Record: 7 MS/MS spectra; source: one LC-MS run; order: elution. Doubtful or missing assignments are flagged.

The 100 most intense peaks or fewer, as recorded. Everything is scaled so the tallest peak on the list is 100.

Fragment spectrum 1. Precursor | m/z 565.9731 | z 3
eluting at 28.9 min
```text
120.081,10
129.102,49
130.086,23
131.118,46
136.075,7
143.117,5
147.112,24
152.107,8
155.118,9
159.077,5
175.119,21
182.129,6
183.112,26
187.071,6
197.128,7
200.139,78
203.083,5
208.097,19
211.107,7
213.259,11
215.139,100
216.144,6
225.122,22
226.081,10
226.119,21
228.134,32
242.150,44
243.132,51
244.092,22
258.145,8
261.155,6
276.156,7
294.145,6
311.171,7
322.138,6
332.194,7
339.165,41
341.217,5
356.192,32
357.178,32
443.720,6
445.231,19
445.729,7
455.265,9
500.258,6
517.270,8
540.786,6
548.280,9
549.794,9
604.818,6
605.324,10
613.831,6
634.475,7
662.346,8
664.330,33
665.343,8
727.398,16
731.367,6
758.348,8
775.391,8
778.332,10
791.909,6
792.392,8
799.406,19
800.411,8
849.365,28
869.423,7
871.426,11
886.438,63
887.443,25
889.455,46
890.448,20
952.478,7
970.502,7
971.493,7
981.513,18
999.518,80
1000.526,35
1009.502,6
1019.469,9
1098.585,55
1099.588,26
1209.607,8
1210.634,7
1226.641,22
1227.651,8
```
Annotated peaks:
ion	m/z
y1+ +K	147.112
y2+ +E	276.156
y5+ +RTE	662.346
y7+ +AH[+15.9949]	886.438
y7++	443.720
y8+ +L	999.518
y8++	500.258
y9+ +V	1098.585
y9++	549.794
y10+ +Q	1226.641
y10++	613.831
y12++ +NL	727.398
y13++ +E	791.909
b2+ +LE	243.132
b3+ +N	357.178
b13++	775.391
y1-H2O+	129.102
y1-NH3+	130.086
y2-H2O+	258.145
y7-NH3+	869.423
y8-H2O+	981.513
y9-H2O++	540.786
y10-NH3+	1209.607
y10-H2O++	604.818
y10-NH3++	605.324
b2-H2O+	225.122
b3-H2O+	339.165
a2+	215.139
NL-CO internal	200.139
EN-H2O internal	226.081
NL internal	228.134
LQ internal	242.150
EN internal	244.092
LQV internal	341.217
NLQ internal	356.192
a2+ 13C	216.144
y7+ 13C	887.443
y8+ 13C	1000.526
y9+ 13C	1099.588
y10+ 13C	1227.651
Proposed peptide: LENLQVLAH[+15.9949]RTEEK - tentative

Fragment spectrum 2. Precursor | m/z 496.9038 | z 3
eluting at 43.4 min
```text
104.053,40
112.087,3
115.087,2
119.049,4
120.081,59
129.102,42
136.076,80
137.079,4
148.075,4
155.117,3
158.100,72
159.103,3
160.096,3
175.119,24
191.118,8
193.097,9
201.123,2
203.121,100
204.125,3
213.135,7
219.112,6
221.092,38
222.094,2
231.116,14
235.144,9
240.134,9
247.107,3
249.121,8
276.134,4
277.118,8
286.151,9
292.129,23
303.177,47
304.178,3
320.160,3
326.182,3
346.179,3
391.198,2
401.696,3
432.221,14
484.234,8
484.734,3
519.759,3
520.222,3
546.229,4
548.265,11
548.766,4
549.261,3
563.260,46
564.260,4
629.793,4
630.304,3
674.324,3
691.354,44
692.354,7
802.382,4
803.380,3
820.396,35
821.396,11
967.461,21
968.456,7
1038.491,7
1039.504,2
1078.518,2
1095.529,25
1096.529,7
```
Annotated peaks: none made
Proposed peptide: unknown

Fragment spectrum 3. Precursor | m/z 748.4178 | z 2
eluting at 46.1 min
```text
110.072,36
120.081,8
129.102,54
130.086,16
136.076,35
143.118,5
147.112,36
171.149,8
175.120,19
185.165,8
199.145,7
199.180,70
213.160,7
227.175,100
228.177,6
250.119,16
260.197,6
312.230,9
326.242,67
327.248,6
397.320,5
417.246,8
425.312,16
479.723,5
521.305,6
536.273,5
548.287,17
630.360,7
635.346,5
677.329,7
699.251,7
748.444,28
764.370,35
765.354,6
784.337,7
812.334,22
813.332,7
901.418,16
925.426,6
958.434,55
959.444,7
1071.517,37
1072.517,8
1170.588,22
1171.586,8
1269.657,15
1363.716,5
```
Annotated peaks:
ion	m/z
y1+ +K	147.112
y5+	548.287
y6+ +E	677.329
y7+ +S	764.370
y8+ +H	901.418
y9+ +G	958.434
y9++	479.723
y10+ +L	1071.517
y10++	536.273
y11+ +V	1170.588
y12+ +V	1269.657
b2+ +LI	227.175
b3+ +V	326.242
b4+ +V	425.312
y1-H2O+	129.102
y1-NH3+	130.086
a2+	199.180
VV-CO internal	171.149
IV-CO internal	185.165
VV internal	199.145
IV internal	213.160
immonium H	110.072
b2+ 13C	228.177
b3+ 13C	327.248
y9+ 13C	959.444
y10+ 13C	1072.517
y11+ 13C	1171.586
Proposed peptide: LIVVLGHSEC[+71.0371]GAVK - leaning

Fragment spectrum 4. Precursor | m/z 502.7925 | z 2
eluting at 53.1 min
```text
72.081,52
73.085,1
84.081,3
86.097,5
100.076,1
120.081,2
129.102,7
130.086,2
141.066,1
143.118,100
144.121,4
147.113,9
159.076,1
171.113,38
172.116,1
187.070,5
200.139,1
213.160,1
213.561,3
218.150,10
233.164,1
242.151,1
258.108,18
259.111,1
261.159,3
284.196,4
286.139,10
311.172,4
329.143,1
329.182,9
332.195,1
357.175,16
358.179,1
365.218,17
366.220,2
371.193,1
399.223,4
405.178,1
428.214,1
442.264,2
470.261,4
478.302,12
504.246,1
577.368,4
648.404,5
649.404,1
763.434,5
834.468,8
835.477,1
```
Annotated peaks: none made
Proposed peptide: no reliable match

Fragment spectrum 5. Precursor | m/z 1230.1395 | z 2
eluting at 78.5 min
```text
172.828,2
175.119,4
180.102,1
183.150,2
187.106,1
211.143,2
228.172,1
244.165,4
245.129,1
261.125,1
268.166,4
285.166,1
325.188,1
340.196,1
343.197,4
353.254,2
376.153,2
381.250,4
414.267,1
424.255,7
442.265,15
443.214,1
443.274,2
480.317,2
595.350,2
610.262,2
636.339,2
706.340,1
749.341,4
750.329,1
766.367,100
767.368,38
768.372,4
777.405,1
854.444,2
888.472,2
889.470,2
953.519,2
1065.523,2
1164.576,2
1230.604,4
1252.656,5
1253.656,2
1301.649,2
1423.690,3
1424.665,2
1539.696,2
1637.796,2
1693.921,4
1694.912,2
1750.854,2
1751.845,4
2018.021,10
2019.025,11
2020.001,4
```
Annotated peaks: none made
Proposed peptide: no confident match

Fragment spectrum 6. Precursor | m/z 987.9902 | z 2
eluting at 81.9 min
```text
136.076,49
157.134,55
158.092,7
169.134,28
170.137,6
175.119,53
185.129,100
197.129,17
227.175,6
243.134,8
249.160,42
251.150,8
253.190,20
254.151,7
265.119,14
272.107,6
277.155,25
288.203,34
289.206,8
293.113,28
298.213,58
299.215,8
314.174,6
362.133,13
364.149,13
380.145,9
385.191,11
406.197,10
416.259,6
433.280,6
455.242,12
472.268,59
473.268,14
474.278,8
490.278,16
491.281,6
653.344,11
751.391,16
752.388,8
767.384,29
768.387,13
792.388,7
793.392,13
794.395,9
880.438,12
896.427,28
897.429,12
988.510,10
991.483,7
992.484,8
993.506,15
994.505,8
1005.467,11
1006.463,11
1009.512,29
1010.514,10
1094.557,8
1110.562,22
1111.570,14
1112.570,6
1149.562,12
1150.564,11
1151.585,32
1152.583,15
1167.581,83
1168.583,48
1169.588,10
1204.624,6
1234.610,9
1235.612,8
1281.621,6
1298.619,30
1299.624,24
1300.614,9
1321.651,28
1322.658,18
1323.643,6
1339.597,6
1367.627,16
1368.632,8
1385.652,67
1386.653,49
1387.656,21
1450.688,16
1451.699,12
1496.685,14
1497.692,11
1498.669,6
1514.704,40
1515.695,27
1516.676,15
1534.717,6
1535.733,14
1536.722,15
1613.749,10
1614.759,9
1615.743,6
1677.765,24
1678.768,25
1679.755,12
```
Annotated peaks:
ion	m/z
y1+ +R	175.119
y2+ +L	288.203
y3+ +W	474.278
y5+ +NY	751.391
y6+ +E	880.438
y7+ +L	993.506
y8+ +T	1094.557
y9+ +G	1151.585
y1-NH3+	158.092
b2-H2O+	197.129
immonium Y	136.076
y2+ 13C	289.206
y5+ 13C	752.388
y7+ 13C	994.505
y9+ 13C	1152.583
Proposed peptide: TLLYEAMGTLENYWLR with an M+2 precursor - fairly confident
Modified residues: none; Formula: C91H137N21O26S; Calculated monoisotopic mass: 1971.9764 Da; Residues whose order the peaks leave open: T1-M7, N12-Y13

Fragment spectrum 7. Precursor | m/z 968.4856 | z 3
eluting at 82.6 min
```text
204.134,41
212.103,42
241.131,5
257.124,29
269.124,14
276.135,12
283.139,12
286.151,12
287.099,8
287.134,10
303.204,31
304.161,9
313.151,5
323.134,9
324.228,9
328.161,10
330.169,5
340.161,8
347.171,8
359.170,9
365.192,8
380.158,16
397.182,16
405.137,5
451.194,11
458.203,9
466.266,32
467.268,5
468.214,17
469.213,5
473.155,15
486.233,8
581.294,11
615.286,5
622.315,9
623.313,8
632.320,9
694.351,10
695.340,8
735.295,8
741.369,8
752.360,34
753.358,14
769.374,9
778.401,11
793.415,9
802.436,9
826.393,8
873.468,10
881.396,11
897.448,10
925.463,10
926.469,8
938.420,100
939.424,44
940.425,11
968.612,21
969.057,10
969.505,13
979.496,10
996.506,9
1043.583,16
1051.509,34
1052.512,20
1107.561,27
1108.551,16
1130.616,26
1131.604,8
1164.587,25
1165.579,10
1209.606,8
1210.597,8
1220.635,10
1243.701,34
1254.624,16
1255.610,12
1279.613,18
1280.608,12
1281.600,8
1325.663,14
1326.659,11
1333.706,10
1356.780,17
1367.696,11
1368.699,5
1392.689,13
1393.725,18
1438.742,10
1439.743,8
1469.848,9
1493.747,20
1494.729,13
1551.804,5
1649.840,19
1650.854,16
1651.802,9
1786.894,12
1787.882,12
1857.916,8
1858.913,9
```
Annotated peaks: none made
Proposed peptide: no confident match

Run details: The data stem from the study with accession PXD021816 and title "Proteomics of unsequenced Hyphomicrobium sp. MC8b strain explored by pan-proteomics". Material from Hyphomicrobium sp. MC8b was analysed. Recorded for this sample: strain: MC8b; material: cells; medium: mineral minimal medium; time: exponential phase; genome: PRJEB40967. Enzyme: trypsin. Data were collected on Q Exactive HF.